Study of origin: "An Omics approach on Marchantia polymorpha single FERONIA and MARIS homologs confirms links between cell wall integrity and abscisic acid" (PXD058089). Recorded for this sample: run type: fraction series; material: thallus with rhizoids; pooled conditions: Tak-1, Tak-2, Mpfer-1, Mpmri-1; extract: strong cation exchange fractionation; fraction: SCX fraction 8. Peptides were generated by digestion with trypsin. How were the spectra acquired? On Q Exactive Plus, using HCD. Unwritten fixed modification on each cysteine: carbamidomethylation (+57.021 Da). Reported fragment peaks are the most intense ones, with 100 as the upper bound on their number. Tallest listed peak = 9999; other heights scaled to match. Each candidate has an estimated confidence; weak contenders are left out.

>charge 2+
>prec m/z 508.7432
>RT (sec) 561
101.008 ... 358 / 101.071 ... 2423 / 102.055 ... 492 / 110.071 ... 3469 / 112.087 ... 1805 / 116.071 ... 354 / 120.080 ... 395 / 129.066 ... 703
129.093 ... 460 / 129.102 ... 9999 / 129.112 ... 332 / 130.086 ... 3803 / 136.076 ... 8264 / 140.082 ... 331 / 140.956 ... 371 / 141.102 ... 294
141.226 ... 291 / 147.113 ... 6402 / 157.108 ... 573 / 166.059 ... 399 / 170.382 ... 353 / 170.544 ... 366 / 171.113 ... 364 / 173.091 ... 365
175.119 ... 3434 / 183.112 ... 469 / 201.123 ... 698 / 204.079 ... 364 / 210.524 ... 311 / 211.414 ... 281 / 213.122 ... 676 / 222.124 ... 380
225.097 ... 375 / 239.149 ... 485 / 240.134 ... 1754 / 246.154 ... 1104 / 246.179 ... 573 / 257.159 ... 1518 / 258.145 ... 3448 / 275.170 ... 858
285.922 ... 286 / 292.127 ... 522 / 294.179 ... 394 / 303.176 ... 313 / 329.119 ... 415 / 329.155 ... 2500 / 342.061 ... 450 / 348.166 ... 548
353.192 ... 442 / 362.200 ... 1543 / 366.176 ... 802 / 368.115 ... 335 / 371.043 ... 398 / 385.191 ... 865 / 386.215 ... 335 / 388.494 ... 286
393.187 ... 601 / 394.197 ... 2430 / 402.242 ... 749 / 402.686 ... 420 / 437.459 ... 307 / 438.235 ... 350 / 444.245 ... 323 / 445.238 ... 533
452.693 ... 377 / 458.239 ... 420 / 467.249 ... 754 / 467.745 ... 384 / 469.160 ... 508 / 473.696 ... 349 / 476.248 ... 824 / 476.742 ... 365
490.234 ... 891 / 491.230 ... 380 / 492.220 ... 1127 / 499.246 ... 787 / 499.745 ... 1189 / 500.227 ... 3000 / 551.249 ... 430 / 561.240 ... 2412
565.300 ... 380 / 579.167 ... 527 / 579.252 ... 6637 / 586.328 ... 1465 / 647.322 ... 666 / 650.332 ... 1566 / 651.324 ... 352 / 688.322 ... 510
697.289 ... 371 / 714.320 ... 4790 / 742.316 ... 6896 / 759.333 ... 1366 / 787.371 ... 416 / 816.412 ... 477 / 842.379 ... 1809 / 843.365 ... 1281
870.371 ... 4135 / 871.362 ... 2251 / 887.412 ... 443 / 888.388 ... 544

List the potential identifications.
- RGDYSYQK (99%)

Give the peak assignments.
101.071 -> immonium Q, 112.087 -> immonium R-NH3, 129.102 -> y1-H2O, 129.112 -> a1, 130.086 -> y1-NH3, 136.076 -> immonium Y, 147.113 -> y1, 257.159 -> y2-H2O, 258.145 -> y2-NH3, 275.170 -> y2, 292.127 -> internal-YQ, 329.155 -> b3, 438.235 -> y3, 492.220 -> b4, 499.745 -> parent-H2O++, 500.227 -> parent-NH3++, 561.240 -> b5-H2O, 579.252 -> b5, 688.322 -> y5, 714.320 -> a6, 742.316 -> b6, 842.379 -> y7-H2O, 870.371 -> b7